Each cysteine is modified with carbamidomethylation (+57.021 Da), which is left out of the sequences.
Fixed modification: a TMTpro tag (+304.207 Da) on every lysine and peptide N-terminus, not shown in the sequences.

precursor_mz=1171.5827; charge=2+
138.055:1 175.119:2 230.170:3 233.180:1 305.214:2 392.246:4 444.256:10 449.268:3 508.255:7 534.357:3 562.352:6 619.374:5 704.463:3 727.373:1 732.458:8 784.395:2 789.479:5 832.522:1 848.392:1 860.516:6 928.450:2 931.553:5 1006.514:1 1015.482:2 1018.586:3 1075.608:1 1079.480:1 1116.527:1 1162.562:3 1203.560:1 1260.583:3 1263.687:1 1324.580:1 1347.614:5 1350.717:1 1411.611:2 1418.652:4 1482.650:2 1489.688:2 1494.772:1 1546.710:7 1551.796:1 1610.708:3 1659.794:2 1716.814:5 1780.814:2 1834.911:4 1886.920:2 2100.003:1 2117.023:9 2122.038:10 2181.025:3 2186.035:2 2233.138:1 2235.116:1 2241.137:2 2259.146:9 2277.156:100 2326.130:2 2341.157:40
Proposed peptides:
* SGLGLGAASGSTSGSGPADSVM(+15.99)R - 0.99
Modified residues: oxidation on M22
Chemical formula: C88[13C]7H161N27[15N]2O37S
Explained intensity: 41%
Cleavages seen: 16 of 22
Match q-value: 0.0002
Observed mass: 2341.151 Da
Order taken from the database: S11-T12, G14-S15, P17-D19, S20-M22
Fragment matches: 175.119 y1, 305.214 tag ion, 392.246 b1, 444.256 y4-CH4SO, 449.268 b2, 508.255 y4, 534.357 a3, 562.352 b3, 619.374 b4, 704.463 a5, 727.373 y7-CH4SO, 732.458 b5, 784.395 y8-CH4SO, 789.479 b6, 832.522 a7, 848.392 y8, 860.516 b7, 928.450 y10-CH4SO, 931.553 b8, 1015.482 y11-CH4SO, 1018.586 b9, 1075.608 b10, 1079.480 y11, 1116.527 y12-CH4SO, 1203.560 y13-CH4SO, 1260.583 y14-CH4SO, 1263.687 b12, 1324.580 y14, 1347.614 y15-CH4SO, 1350.717 b13, 1411.611 y15, 1418.652 y16-CH4SO, 1482.650 y16, 1489.688 y17-CH4SO, 1494.772 b15, 1546.710 y18-CH4SO, 1551.796 b16, 1610.708 y18, 1659.794 y19-CH4SO, 1716.814 y20-CH4SO, 1780.814 y20, 1834.911 b19, 1886.920 y22-CH4SO

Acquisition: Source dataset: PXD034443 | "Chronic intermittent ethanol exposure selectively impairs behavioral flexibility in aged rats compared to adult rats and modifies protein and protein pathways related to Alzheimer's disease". Origin (species): Rattus norvegicus. Protease for the digest: trypsin. Instrument used: Q Exactive HF.